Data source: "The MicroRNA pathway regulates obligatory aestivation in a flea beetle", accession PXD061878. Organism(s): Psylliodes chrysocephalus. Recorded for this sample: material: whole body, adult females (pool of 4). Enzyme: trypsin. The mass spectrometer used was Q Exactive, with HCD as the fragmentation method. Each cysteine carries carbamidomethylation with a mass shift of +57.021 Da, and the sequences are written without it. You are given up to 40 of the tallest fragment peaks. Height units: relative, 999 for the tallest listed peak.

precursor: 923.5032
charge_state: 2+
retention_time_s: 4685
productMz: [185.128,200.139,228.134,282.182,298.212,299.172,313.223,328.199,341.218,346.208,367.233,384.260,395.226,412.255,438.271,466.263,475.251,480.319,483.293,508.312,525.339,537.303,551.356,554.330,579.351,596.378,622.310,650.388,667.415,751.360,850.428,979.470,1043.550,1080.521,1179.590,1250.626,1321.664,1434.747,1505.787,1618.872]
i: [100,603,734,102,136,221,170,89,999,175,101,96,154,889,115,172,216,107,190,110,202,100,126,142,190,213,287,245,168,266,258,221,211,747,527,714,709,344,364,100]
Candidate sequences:
#1 NLLALAAVTEVEFEQAK: secure
Modifications: none | Calculated mass: 1844.9884 Da | Intensity explained: 84% | Backbone bonds with an ion: 12 of 16 | Protein: 60S acidic ribosomal protein P0 (PSYICH_LOCUS5513, A0A9P0CLX2) | Organism: Psylliodes chrysocephalus | Observed mass: 1844.992 Da
Assigned peaks:
m/z 341.22: b(3)
m/z 412.26: b(4)
m/z 1080.52: y(9)
m/z 228.13: b(2)
m/z 1250.63: y(11)
m/z 1321.66: y(12)
m/z 200.14: a(2)
m/z 1179.59: y(10)
m/z 1505.79: y(14)
m/z 1434.75: y(13)
m/z 751.36: y(6)
m/z 850.43: y(7)
m/z 650.39: b(7)-NH3
m/z 979.47: y(8)
m/z 475.25: y(4)
m/z 596.38: b(6)
m/z 525.34: b(5)
m/z 579.35: b(6)-NH3
m/z 346.21: y(3)
m/z 313.22: a(3)
m/z 667.42: b(7)
m/z 395.23: b(4)-NH3
m/z 298.21: internal-LLA
m/z 508.31: b(5)-NH3
m/z 1618.87: y(15)
m/z 185.13: internal-LA
m/z 384.26: a(4)
m/z 328.20: y(3)-H2O